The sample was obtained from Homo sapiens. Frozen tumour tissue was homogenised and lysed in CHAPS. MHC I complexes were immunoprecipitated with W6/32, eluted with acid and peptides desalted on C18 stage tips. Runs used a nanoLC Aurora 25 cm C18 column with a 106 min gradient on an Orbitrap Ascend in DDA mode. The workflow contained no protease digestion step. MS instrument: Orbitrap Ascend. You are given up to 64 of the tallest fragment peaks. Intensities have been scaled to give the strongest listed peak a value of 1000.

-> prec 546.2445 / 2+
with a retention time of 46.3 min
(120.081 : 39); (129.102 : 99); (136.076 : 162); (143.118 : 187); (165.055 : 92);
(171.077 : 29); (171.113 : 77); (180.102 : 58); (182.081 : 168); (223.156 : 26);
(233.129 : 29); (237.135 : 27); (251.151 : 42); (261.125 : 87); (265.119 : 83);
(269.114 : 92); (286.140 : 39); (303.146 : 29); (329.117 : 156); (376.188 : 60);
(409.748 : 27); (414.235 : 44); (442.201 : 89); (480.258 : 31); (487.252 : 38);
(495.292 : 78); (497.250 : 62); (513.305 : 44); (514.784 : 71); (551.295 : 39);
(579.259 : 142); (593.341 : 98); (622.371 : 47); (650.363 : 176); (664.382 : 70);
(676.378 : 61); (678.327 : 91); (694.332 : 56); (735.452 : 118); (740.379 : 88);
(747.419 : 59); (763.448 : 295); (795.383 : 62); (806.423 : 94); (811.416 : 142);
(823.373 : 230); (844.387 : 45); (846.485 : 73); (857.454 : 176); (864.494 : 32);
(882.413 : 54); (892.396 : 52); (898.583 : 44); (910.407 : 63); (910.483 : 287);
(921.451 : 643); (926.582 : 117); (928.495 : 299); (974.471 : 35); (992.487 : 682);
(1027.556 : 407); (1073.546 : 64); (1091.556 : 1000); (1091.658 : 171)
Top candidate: YRYPGGESY (high)
Modified residues: none
Explained intensity: 12%
Backbone bonds with an ion: 3 of 8
Measured neutral mass: 1090.474 Da
Residues the ladder does not order: Y1-G6
What each peak is: 136.076 = immonium Y | 182.081 = y1 | 269.114 = y2 | 303.146 = b2-NH3 | 694.332 = b6 | 795.383 = a7 | 823.373 = b7 | 882.413 = a8 | 892.396 = b8-H2O | 910.407 = b8
Apparently also in the isolation window: VADKVHLM(+15.99)Y/2 at m/z 546.28, with 171.113 = b2 | 286.140 = b3 | 329.117 = y2 | 414.235 = b4 | 442.201 = y3 | 513.305 = b5 | 579.259 = y4 | 650.363 = b6 | 678.327 = y5 | 763.448 = b7 | 806.423 = y6 | 910.483 = b8 | 921.451 = y7 | 992.487 = y8